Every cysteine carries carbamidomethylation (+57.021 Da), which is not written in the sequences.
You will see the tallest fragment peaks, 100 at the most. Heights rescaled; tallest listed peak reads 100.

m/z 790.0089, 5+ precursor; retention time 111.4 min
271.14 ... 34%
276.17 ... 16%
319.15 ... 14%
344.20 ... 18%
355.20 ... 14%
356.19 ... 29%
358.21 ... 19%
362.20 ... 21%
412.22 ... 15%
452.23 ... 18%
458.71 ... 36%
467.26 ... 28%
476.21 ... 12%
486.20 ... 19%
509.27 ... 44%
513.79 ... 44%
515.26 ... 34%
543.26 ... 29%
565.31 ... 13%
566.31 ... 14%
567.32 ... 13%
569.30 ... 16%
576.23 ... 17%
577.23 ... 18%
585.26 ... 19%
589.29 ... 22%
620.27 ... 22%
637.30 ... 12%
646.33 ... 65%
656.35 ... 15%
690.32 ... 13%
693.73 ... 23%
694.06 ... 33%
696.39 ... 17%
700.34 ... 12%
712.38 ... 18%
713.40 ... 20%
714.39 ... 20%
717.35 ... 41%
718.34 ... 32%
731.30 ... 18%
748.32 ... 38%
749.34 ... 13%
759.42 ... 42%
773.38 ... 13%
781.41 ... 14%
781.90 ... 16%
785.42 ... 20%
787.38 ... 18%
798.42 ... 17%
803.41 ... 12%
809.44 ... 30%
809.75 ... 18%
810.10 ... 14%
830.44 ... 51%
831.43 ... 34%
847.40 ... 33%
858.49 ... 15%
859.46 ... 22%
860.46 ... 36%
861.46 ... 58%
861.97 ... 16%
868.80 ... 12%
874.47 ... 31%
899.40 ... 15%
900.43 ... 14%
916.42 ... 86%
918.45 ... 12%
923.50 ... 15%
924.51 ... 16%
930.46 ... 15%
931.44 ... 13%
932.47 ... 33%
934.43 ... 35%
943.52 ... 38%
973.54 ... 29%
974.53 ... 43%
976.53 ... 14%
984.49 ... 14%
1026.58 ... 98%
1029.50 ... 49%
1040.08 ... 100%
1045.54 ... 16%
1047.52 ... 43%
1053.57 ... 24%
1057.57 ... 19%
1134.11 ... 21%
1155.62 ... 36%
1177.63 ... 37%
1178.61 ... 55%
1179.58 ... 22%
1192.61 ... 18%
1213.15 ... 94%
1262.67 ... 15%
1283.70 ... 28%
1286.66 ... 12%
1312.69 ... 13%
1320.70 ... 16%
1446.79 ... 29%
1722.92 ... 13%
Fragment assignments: 276.17 [internal FK] | 344.20 [y3-H2O] | 355.20 [internal KEP] | 358.21 [internal PFI] | 362.20 [y3] | 412.22 [internal PVASG] | 486.20 [internal NQDQ] | 509.27 [y4] | 513.79 [y9++] | 543.26 [internal PVASGM] | 569.30 [y10-H2O++] | 620.27 [b5] | 646.33 [y5] | 693.73 [y17+++] | 694.06 [y17+++ 13C] | 731.30 [b6-NH3] | 748.32 [b6] | 759.42 [y6] | 785.42 [y20+++] | 847.40 [b7] | 858.49 [y7] | 874.47 [y23+++] | 916.42 [b8-H2O] | 923.50 [y24+++] | 934.43 [b8] | 1026.58 [y9] | 1029.50 [b9-H2O] | 1040.08 [y17++] | 1047.52 [b9] | 1134.11 [y19++] | 1155.62 [y10] | 1177.63 [y20++] | 1213.15 [y21++] | 1262.67 [y22++] | 1283.70 [y11] | 1446.79 [y12]
Peptide candidates: {"VYNQDQVSIMFPVASGMPFIFKYKEPAVIHFQSK": "99%"}
Mods: none
Intensity explained: 48%
Backbone bonds with an ion: 21 of 33
Residues whose order the peaks leave open: V1-D5, G16-M17, P18-K22, P26-A27, Q32-K34

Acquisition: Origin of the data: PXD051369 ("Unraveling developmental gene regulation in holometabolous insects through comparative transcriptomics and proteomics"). The sample material stems from Bombyx mori. Sample conditions: material: whole animal; time: egg, freshly laid (white); stage: egg. The proteins underwent trypsin digestion. Precursors were fragmented using HCD; instrument: Orbitrap Exploris 480.